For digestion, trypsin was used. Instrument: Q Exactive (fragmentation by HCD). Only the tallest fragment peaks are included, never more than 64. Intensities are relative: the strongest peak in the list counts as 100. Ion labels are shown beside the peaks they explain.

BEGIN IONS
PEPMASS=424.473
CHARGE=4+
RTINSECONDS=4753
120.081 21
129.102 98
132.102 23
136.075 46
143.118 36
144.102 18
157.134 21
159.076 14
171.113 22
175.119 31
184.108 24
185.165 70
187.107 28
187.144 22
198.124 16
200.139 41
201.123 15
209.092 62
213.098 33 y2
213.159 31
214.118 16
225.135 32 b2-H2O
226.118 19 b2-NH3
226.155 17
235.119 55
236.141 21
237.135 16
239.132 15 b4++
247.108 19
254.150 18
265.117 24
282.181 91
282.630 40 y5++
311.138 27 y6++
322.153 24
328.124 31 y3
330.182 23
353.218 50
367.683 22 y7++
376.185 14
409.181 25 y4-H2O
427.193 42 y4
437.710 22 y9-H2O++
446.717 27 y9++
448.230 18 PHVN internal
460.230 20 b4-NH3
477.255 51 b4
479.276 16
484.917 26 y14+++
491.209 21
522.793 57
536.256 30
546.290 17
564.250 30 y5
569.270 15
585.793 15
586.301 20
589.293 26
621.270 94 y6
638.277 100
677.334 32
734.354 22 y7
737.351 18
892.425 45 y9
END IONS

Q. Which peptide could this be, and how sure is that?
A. NKPHVNIGTIGHVDHG 0.99

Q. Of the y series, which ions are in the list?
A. y2, y3, y4, y5, y6, y7, y9 and y14.

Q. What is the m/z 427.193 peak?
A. At m/z 427.193: y4, corresponding to the last 4 residues (VDHG), charge 1+.